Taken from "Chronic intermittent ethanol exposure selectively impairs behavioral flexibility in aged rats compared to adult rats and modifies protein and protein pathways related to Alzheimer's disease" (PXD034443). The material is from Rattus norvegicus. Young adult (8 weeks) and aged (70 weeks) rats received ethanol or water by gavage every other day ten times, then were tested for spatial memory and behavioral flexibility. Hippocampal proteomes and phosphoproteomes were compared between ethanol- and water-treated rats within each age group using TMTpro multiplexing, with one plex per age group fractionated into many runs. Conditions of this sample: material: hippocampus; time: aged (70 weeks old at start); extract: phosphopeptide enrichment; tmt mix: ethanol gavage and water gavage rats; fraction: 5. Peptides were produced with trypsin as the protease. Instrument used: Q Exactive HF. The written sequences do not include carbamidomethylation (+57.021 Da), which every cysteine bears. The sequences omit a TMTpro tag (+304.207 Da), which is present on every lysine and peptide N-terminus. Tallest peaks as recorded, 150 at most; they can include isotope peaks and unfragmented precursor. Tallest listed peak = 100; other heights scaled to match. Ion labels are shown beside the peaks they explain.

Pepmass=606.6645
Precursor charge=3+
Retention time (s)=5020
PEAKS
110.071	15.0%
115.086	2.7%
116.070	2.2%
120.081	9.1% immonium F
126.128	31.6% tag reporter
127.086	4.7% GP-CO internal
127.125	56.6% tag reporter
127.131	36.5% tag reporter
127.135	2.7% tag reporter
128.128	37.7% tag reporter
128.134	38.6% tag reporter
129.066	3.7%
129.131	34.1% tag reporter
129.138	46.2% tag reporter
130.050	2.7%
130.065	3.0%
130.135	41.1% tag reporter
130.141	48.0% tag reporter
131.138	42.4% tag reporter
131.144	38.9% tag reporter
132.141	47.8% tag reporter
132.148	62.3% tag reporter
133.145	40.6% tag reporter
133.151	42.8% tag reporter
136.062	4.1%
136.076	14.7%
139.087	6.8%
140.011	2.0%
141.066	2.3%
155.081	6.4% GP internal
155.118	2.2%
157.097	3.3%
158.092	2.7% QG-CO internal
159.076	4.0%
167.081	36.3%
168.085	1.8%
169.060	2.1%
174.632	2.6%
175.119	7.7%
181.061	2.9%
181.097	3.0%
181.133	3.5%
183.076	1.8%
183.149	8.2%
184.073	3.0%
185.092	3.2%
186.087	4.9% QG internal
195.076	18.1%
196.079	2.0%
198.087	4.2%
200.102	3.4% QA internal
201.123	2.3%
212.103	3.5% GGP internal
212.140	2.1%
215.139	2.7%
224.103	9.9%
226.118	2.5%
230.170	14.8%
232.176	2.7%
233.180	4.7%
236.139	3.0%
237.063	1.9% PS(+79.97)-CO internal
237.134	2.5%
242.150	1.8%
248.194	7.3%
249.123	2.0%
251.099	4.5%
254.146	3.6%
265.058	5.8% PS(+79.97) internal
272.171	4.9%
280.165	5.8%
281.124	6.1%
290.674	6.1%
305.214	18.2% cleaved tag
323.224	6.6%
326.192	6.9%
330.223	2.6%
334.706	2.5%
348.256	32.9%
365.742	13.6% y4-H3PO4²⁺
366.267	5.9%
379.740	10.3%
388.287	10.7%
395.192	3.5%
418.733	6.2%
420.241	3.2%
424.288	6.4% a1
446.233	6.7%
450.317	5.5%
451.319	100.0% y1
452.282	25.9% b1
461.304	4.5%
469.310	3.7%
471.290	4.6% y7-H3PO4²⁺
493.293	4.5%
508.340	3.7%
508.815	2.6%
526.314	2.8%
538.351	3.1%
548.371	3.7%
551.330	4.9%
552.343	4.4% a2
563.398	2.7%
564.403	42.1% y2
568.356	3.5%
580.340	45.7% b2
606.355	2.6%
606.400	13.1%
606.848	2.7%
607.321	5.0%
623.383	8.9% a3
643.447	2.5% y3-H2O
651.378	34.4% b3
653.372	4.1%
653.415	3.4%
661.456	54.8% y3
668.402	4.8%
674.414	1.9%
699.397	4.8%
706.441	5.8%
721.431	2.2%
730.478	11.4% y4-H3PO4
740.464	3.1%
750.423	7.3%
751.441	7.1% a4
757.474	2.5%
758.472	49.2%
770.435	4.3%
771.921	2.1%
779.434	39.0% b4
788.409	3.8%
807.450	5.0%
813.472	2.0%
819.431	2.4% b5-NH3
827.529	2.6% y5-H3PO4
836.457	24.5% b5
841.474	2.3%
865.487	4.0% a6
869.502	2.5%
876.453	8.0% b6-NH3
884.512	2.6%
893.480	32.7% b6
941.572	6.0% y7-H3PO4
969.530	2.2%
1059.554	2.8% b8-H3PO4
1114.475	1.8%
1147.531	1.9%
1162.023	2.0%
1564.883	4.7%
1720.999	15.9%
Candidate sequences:
* FQAQGGPS(+79.97)PLK (99%)
Chemical formula: C67[13C]14H131N16[15N]4O24P
Share of listed intensity explained: 68%
Observed mass: 1816.972 Da
Order taken from the database: P7-S8